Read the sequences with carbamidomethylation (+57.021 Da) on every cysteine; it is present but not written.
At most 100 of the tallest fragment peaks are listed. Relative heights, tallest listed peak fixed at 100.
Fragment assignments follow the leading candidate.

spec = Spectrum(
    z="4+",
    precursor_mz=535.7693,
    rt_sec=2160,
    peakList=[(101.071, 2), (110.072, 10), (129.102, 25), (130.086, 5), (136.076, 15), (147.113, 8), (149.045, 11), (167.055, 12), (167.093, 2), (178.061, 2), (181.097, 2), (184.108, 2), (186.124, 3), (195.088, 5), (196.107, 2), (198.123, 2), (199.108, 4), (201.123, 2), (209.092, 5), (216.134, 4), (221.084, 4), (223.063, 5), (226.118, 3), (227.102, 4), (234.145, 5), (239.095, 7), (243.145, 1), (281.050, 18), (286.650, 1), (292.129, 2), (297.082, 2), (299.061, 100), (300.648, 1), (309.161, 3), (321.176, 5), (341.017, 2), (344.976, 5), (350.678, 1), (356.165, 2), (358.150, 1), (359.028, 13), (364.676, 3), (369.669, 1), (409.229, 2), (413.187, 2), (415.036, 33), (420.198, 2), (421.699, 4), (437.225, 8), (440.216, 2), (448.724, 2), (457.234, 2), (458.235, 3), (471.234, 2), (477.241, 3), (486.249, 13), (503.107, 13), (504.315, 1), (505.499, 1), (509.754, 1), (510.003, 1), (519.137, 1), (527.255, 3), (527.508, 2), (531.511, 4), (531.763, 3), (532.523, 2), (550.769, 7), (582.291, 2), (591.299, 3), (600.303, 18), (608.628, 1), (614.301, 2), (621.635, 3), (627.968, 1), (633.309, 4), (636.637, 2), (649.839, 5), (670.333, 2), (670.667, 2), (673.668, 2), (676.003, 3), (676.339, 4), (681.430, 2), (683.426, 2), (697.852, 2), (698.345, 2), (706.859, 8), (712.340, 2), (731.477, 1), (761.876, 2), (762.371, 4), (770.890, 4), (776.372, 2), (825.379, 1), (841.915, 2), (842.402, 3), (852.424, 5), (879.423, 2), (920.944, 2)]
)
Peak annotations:
- 147.113: y(1)
- 234.145: y(2)
- 321.176: y(3)
- 458.235: y(4)
- 486.249: y(8)++
- 550.769: y(9)++
- 600.303: y(10)++
- 649.839: y(11)++
- 706.859: y(12)++
- 770.890: y(13)++
- 852.424: y(14)++
- 920.944: y(15)++
- 614.301: y(15)+++
- 633.309: y(16)+++
- 676.003: y(17)+++
- 243.145: b(2)
- 437.225: b(4)
- 300.648: b(5)++
- 364.676: b(6)++
- 421.699: b(7)++
- 471.234: b(8)++
- 841.915: b(14)++
- 129.102: y(1)-H2O
- 130.086: y(1)-NH3
- 216.134: y(2)-H2O
- 477.241: y(8)-H2O++
- 591.299: y(10)-H2O++
- 697.852: y(12)-H2O++
- 698.345: y(12)-NH3++
- 761.876: y(13)-H2O++
- 762.371: y(13)-NH3++
- 226.118: b(2)-NH3
- 420.198: b(4)-NH3
- 356.165: b(6)-NH3++
- 413.187: b(7)-NH3++
- 409.229: a(4)
- 531.511: precursor-NH3++++
- 358.150: internal GHY
- 101.071: imm(Q)
- 110.072: imm(H)
- 136.076: imm(Y)
- 531.763: precursor-NH3++++ 13C
- 676.339: y(17)+++ 13C
Suggested sequence: NKGHYQNVVEVREEHSSK (confident)
Calculated monoisotopic mass: 2139.0457 Da | Mass error: +1.1 ppm | Matched intensity: 40% | Backbone bonds with an ion: 14 of 17 | Source protein: Semenogelin-1 (SEMG1, P04279) | Stretches of unproven order: V11-E14

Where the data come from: The biological material was derived from Homo sapiens. Sample conditions: material: ejaculated spermatozoa. Acquired with HCD fragmentation.